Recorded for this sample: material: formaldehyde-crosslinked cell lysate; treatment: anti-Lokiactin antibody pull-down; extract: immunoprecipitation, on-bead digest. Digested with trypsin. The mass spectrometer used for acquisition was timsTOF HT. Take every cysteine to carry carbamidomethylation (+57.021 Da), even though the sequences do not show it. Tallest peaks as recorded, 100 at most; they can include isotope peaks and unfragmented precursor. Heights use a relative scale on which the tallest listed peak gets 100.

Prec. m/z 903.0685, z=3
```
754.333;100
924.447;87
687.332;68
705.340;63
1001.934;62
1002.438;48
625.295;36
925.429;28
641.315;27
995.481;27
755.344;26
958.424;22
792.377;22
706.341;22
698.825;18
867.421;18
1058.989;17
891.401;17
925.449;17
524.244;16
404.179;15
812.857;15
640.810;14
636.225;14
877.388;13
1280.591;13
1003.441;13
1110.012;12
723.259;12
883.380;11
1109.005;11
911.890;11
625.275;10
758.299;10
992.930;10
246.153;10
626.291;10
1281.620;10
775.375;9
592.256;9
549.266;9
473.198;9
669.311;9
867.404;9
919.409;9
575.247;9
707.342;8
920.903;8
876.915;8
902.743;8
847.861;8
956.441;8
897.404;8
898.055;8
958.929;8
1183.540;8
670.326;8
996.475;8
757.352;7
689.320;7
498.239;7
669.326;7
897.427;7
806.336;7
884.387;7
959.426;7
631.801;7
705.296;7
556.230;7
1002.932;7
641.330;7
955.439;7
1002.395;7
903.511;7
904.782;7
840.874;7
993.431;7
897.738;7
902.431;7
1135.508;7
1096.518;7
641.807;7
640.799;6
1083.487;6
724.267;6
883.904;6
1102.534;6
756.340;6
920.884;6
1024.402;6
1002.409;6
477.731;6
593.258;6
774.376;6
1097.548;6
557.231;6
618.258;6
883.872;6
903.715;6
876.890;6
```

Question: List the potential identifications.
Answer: SSQTSTISYQDNDPSTAGIETYDAR, very high

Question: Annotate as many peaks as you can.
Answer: 246.15 y2 | 404.18 b4 | 473.20 b5-H2O | 498.24 y9^2 | 524.24 y4 | 592.26 b6 | 593.26 b6 M+1 | 625.30 y5 | 631.80 y12-H2O^2 | 640.81 y12^2 | 687.33 b7-H2O | 689.32 y13-H2O^2 | 705.34 b7 | 706.34 b7 M+1 | 707.34 b7 M+2 | 754.33 y6 | 774.38 b8-H2O | 792.38 b8 | 812.86 y15^2 | 867.42 y7 | 876.89 y16^2 | 897.40 parent-NH3^3 | 897.74 parent-NH3^3 M+1 | 924.45 y8 | 925.45 y8 M+1 | 955.44 b9 | 956.44 b9 M+1 | 958.42 y17^2 | 958.93 y17^2 M+1 | 959.43 y17^2 M+2 | 992.93 y18-H2O^2 | 993.43 y18-H2O^2 M+1 | 995.48 y9 | 1001.93 y18^2 | 1002.44 y18^2 M+1 | 1002.93 y18^2 M+2 | 1003.44 y18^2 M+3 | 1083.49 b10 | 1096.52 y10 | 1109.01 y20^2 | 1183.54 y11 | 1280.59 y12

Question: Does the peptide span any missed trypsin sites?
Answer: The peptide contains none.